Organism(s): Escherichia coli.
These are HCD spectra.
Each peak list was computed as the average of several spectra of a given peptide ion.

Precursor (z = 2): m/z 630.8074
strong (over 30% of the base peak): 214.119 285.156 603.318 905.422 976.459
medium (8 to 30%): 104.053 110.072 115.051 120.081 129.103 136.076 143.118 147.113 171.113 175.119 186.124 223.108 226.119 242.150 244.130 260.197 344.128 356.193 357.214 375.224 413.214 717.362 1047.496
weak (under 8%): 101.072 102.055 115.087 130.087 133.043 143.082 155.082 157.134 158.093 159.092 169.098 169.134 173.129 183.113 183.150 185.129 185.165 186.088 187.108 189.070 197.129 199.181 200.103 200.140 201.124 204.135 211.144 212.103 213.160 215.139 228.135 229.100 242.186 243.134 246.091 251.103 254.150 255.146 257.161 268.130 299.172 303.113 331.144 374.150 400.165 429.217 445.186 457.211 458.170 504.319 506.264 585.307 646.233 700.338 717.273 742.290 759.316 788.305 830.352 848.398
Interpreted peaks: 147.113 [y1 +K], 260.197 [y2 +L], 375.224 [y3 +D], 506.264 [y4 +M], 603.318 [y5 +P], 717.362 [y6 +N], 848.398 [y7 +M], 905.422 [y8 +G], 976.459 [y9 +A], 1047.496 [y10 +A], 115.051 [b1 +[+43.0058]-A], 214.119 [b2 +V], 285.156 [b3 +A], 356.193 [b4 +A], 413.214 [b5 +G], 129.103 [y1-H2O], 130.087 [y1-NH3], 242.186 [y2-H2O], 357.214 [y3-H2O], 585.307 [y5-H2O], 700.338 [y6-NH3], 186.124 [a2], 257.161 [a3], 115.087 [AA-CO internal], 143.082 [AA internal], 143.118 [VA-CO internal], 171.113 [VA internal], 189.070 [GM internal], 200.103 [AAG internal], 212.103 [NP internal], 229.100 [PM internal], 242.150 [VAA internal], 246.091 [MN internal], 299.172 [VAAG internal], 303.113 [GMN internal], 331.144 [AAGM internal], 344.128 [PMD internal], 374.150 [AGMN internal], 400.165 [GMNP internal], 457.211 [PMDL internal], 458.170 [NPMD internal], 104.053 [Imm-M]
Proposed sequence: [+43.0058]-AVAAGMNPMDLK - 99%
Share of listed intensity explained: 73% | Species: Escherichia coli | Order not shown by the fragments: none